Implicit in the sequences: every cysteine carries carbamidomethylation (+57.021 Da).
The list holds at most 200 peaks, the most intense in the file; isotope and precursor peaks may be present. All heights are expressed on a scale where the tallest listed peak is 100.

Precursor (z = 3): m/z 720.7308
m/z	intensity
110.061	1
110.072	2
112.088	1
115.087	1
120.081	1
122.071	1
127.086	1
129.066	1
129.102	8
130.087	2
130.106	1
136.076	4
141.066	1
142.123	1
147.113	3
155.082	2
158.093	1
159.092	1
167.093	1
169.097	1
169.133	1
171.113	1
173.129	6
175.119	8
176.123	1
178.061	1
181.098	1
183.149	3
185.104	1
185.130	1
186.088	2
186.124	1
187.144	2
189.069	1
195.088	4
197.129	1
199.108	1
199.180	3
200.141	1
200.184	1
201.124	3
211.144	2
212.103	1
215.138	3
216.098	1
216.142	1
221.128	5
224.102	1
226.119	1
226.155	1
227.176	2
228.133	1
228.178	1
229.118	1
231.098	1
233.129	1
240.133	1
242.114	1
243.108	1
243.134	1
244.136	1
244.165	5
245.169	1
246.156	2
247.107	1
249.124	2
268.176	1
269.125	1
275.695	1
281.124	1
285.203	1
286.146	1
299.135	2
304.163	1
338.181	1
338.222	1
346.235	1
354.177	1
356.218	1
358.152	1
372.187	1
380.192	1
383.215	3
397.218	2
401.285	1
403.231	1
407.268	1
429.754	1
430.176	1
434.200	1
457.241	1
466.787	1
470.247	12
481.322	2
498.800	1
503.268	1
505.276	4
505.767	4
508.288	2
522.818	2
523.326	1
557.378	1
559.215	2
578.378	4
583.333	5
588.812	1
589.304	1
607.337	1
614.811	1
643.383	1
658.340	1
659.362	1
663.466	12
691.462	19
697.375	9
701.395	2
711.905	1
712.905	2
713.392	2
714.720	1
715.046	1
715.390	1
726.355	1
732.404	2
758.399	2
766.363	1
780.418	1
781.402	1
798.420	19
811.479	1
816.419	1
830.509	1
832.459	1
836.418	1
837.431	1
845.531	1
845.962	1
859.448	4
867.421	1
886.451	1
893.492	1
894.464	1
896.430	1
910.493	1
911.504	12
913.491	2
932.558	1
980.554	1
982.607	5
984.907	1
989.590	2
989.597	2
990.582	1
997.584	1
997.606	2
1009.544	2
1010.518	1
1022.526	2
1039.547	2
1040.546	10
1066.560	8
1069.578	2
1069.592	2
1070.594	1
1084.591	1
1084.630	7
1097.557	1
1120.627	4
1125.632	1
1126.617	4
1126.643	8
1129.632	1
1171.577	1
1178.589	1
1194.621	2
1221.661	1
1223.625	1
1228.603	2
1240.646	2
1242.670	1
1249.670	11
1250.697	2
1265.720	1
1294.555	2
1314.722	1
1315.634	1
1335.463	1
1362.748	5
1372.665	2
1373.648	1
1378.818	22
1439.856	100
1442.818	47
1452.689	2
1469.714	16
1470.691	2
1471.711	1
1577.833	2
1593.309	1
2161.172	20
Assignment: KRPVPIPGSGMQ[+0.9840]LTNISHAR (firm)
Modifications: deamidation on Q12 | Precursor mass error: +3.3 ppm | Explained intensity: 32% | Bonds covered: 17 of 19 | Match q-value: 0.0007 | Protein: NAD-dependent epimerase/dehydratase domain-containing protein (LOC100829026, I1H2M6) | Residues: 243-262
Peak assignments: {"110.07": "imm(H)", "112.09": "imm(R-NH3)", "158.09": "y(1)-NH3", "175.12": "y(1)", "176.12": "y(1) isotope", "224.10": "int. PGS-H2O", "242.11": "int. PGS", "246.16": "y(2)", "268.18": "b(2)-NH3", "285.20": "b(2)", "299.14": "int. PGSG", "338.18": "int. ISH", "346.24": "b(6)++", "383.22": "y(3)", "407.27": "int. PVPI", "430.18": "int. PGSGM", "466.79": "b(9)++", "470.25": "y(4)", "481.32": "b(4)", "559.22": "int. PGSGMQ[+0.9840]", "578.38": "b(5)", "583.33": "y(5)", "614.81": "y(11)++", "663.47": "a(6)", "691.46": "b(6)", "697.38": "y(6)", "714.72": "precursor-H2O+++", "715.05": "precursor-NH3+++", "726.36": "y(14)-H2O++", "732.40": "b(14)++", "780.42": "y(7)-H2O", "781.40": "y(7)-NH3", "798.42": "y(7)", "845.53": "b(8)", "845.96": "b(16)++", "893.49": "y(8)-H2O", "911.50": "y(8)", "932.56": "b(9)", "989.59": "b(10)", "1022.53": "y(9)-H2O", "1040.55": "y(9)", "1120.63": "b(11)", "1171.58": "y(10)", "1228.60": "y(11)", "1249.67": "b(12)", "1315.63": "y(12)", "1362.75": "b(13)", "1372.67": "y(13)", "1452.69": "y(14)-NH3", "1469.71": "y(14)", "1577.83": "b(15)"}

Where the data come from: Sample source (organism): Brachypodium distachyon. Conditions of this sample: material: leaf; health: healthy; extract: co-immunoprecipitation eluate, in-gel trypsin digest. Digestion: trypsin. Instrument = Q Exactive HF. Note that fragments of known charge are reported as if singly charged.